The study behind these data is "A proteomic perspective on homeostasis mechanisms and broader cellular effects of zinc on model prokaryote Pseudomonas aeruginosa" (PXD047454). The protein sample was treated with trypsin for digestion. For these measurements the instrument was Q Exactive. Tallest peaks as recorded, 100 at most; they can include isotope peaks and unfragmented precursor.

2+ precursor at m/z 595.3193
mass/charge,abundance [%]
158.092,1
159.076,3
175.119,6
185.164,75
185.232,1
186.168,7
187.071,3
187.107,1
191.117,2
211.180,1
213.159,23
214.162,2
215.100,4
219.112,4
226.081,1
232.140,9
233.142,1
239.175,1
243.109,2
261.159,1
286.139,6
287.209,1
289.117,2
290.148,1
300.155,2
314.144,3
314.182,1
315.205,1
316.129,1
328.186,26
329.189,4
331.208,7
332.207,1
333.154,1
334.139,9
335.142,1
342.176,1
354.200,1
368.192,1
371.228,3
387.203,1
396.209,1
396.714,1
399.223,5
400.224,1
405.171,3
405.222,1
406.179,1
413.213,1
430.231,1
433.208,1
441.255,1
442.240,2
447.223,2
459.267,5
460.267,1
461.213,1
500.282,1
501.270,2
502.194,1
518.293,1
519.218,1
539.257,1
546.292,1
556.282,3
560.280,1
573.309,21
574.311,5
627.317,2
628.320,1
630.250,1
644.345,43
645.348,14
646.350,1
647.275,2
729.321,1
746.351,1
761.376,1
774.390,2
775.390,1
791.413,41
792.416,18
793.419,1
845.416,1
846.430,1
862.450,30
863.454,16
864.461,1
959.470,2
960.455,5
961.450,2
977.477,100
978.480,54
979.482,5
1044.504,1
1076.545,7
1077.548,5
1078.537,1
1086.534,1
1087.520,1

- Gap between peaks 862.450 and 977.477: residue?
  Between the peaks lies a gap of 115.027, matching aspartate (D), for which the residue mass is 115.027.

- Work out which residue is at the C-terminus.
  Arginine, written R.

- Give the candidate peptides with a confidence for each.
  LVDAFANQVGR
Chance of being right: 0.99

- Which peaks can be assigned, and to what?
  158.092 = y1-NH3, 159.076 = internal DA-CO, 175.119 = y1, 185.164 = a2, 186.168 = a2 iso1, 187.071 = internal DA, 187.107 = internal VD-CO, 191.117 = internal AF-CO, 213.159 = b2, 214.162 = b2 iso1, 215.100 = internal VD, 219.112 = internal AF, 232.140 = y2, 233.142 = y2 iso1, 243.109 = internal NQ, 286.139 = internal VDA, 290.148 = internal AFA, 314.144 = internal ANQ, 314.182 = y3-NH3, 328.186 = b3, 329.189 = b3 iso1, 331.208 = y3, 333.154 = internal FAN, 334.139 = internal DAF, 335.142 = internal DAF iso1, 342.176 = internal NQV, 371.228 = a4, 396.209 = y7²⁺, 396.714 = y7²⁺ iso1, 399.223 = b4, 400.224 = b4 iso1, 413.213 = internal ANQV, 433.208 = internal VDAF, 441.255 = y4-H2O, 442.240 = y4-NH3, 459.267 = y4, 460.267 = y4 iso1, 461.213 = internal FANQ, 518.293 = a5, 546.292 = b5, 556.282 = y5-NH3, 573.309 = y5, 574.311 = y5 iso1, 627.317 = y6-NH3, 628.320 = y6-NH3 iso1, 644.345 = y6, 645.348 = y6 iso1, 646.350 = y6 iso2, 774.390 = y7-NH3, 775.390 = y7-NH3 iso1, 791.413 = y7, 792.416 = y7 iso1, 793.419 = y7 iso2, 845.416 = y8-NH3, 862.450 = y8, 863.454 = y8 iso1, 864.461 = y8 iso2, 959.470 = y9-H2O, 960.455 = y9-NH3, 961.450 = y9-NH3 iso1, 977.477 = y9, 978.480 = y9 iso1, 979.482 = y9 iso2, 1076.545 = y10, 1077.548 = y10 iso1

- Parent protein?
  Probable glyceraldehyde-3-phosphate dehydrogenase (PA2323, Q9I1F5), residues 459 to 469.

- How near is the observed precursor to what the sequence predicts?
  Using the theoretical m/z of 595.3198, one obtains an error of -0.9 ppm.

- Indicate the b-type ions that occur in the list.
  b2, b3, b4 and b5.

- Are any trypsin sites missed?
  It has none.